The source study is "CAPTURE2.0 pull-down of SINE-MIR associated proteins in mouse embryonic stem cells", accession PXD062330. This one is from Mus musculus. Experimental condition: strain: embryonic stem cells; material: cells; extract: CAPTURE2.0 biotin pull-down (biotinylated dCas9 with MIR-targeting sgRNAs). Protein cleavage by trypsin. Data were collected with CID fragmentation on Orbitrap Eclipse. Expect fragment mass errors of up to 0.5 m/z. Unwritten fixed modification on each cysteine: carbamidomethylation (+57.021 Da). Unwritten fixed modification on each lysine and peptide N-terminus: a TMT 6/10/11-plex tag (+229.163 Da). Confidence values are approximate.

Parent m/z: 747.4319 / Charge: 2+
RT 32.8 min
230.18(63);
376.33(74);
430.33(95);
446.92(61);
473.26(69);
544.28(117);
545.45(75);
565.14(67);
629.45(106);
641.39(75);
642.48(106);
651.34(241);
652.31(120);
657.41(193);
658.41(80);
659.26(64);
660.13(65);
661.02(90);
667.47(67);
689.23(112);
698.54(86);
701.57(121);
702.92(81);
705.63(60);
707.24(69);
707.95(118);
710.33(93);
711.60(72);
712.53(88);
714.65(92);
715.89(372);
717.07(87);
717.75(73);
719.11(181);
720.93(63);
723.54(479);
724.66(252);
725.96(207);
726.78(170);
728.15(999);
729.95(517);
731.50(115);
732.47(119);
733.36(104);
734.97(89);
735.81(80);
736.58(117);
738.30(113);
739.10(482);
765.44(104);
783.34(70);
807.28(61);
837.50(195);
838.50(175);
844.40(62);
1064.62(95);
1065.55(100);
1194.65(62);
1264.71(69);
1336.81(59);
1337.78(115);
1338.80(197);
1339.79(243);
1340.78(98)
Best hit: AENISVSTSK (prob. 98%)
Precursor error: -0.7 ppm; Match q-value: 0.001; Protein: PHD finger protein 3 (Phf3, B2RQG2); Taxon: Mus musculus; Neutral mass: 1492.849 Da; Residues whose order the peaks leave open: A1-E2, S5-V6, S7-S9
Annotation:
ion	m/z
y1	376.33
b2	430.33
b3	544.28
a4	629.45
y4	651.34
y4 M+1	652.31
b4	657.41
b4 M+1	658.41
y5-H2O	732.47
p-H2O++	738.30
y6	837.50
y8	1064.62